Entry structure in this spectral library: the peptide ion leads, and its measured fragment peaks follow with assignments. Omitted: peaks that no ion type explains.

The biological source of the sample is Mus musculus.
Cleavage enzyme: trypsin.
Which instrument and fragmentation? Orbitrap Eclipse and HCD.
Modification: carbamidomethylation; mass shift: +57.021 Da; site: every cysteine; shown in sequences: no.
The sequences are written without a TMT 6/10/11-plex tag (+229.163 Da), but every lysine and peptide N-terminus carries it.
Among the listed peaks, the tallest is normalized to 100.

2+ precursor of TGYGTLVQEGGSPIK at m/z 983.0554
136.076  8 [Imm-Y]; 230.170  100 [tag ion]; 303.222  9 [a1]; 331.217  11 [b1]; 376.275  36 [y1]; 388.239  11 [b2]; 523.307  10 [a3]; 551.302  8 [b3]
586.411  12 [y3]; 608.323  8 [b4]; 673.443  3 [y4]; 681.375  9 [a5]; 691.359  4 [b5-18]; 709.370  18 [b5]; 787.485  5 [y6]; 794.458  7 [a6]
822.453  9 [b6]; 921.522  4 [b7]
Match confidence: 0.99

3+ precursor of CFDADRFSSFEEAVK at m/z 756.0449
120.081  24 [Imm-F]; 230.170  100 [tag ion]; 362.206  10 [a1]; 376.276  57 [y1]; 390.201  12 [b1]; 475.344  12 [y2]; 546.381  13 [y3]; 652.296  29 [b3]
675.423  9 [y4]; 714.887  7 [y10(2+)]; 715.389  9 [y10(2+) isotope]; 723.333  7 [b4]; 804.466  7 [y5]; 807.919  7 [y12(2+)]; 808.420  11 [y12(2+) isotope]; 838.360  16 [b5]
860.876  7 [b12(2+)]; 861.378  12 [b12(2+) isotope]; 977.434  9 [b6-17]
Match confidence: 0.99

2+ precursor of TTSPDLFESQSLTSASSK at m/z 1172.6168
120.081  7 [Imm-F]; 213.087  21 [int(PD)]; 216.098  5 [int(SQ)]; 230.170  100 [tag ion]; 277.118  5 [int(FE)]; 300.119  8 [int(SPD)]; 303.223  17 [a1]; 326.171  15 [int(PDL)]
331.218  30 [b1]; 376.275  24 [y1]; 404.270  10 [a2]; 414.254  5 [b2-18]; 432.265  24 [b2]; 463.307  14 [y2]; 491.302  20 [a3]; 501.286  8 [b3-18]
519.297  24 [b3]; 550.339  17 [y3]; 621.376  11 [y4]; 708.408  14 [y5]; 713.366  5 [b5-18]; 731.376  65 [b5]; 809.455  12 [y6]; 844.460  19 [b6]
922.539  5 [y7]; 963.533  5 [a7]; 991.529  9 [b7]; 1009.570  7 [y8]; 1120.572  8 [b8]
Match confidence: 0.99